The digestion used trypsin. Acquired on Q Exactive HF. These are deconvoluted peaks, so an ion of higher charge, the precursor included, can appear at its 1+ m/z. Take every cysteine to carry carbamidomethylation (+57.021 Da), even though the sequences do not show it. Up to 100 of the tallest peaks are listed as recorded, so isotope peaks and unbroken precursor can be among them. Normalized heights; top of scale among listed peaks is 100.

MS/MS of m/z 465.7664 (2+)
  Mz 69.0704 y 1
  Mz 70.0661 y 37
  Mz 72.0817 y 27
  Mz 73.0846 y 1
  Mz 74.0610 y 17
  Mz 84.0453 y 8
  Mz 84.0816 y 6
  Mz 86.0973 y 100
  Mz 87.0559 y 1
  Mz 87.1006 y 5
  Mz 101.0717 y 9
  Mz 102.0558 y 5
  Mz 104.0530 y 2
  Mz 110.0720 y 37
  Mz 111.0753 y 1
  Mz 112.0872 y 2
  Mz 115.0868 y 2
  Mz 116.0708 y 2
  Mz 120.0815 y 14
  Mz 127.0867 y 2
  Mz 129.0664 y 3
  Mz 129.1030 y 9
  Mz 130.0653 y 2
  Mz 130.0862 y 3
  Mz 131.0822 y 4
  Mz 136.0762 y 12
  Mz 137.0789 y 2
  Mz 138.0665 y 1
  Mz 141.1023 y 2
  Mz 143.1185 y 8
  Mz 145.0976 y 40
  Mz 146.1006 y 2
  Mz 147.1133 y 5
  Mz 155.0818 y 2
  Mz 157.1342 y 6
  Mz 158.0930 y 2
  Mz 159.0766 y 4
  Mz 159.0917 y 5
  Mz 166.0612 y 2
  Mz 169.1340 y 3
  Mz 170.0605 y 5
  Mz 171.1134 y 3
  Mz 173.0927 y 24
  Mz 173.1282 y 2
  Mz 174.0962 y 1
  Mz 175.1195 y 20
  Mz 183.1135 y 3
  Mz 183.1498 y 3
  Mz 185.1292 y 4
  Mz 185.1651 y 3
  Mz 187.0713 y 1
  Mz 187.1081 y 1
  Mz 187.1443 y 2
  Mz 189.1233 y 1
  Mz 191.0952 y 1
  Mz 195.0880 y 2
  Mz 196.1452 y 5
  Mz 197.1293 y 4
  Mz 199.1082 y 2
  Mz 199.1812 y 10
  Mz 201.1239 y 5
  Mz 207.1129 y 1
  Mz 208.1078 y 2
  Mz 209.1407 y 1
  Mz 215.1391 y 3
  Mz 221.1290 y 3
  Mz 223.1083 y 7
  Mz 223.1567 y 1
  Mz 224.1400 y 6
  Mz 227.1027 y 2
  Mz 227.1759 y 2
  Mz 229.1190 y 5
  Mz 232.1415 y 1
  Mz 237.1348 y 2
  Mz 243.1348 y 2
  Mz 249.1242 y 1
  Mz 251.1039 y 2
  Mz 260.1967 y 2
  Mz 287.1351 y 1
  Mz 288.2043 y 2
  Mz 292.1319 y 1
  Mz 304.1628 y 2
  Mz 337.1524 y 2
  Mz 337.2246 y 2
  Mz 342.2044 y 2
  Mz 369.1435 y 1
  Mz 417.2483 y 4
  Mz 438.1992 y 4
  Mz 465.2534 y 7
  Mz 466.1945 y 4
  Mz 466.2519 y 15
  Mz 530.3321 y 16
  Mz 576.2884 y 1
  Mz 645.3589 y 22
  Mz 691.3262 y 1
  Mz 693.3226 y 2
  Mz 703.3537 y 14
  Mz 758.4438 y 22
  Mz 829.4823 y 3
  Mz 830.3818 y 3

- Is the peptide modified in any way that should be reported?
  Negative.

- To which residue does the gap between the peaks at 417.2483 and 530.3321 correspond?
  The gap equals 113.0838 and corresponds to leucine or isoleucine (L/I), which has a residue mass of 113.0841.

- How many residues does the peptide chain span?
  The peptide has 8 residues.

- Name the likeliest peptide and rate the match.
  #1 TALDLLER - 99%

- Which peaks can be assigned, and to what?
  74.0610 a1 | 84.0453 E-H2O immonium | 86.0973 L/I immonium | 87.1006 L/I immonium M+1 | 102.0558 E immonium | 112.0872 R-NH3 immonium | 145.0976 a2 | 146.1006 a2 M+1 | 155.0818 b2-H2O | 157.1342 int. AL-CO | 158.0930 y1-NH3 | 173.0927 b2 | 174.0962 b2 M+1 | 175.1195 y1 | 185.1292 int. AL | 199.1812 int. LL-CO | 201.1239 int. LD-CO | 215.1391 int. LE-CO | 227.1759 int. LL | 229.1190 int. LD | 243.1348 int. LE | 287.1351 y2-NH3 | 304.1628 y2 | 342.2044 int. LDL | 417.2483 y3 | 530.3321 y4 | 645.3589 y5 | 758.4438 y6 | 829.4823 y7

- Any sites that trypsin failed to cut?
  It has none.

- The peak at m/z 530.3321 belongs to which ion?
  m/z 530.3321 corresponds to y4, i.e. the last 4 residues (LLER), charge 1+.

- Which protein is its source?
  Tricorn protease homolog (SRIMR7_24265, A0ABY3Z4S8), residues 1089 to 1096.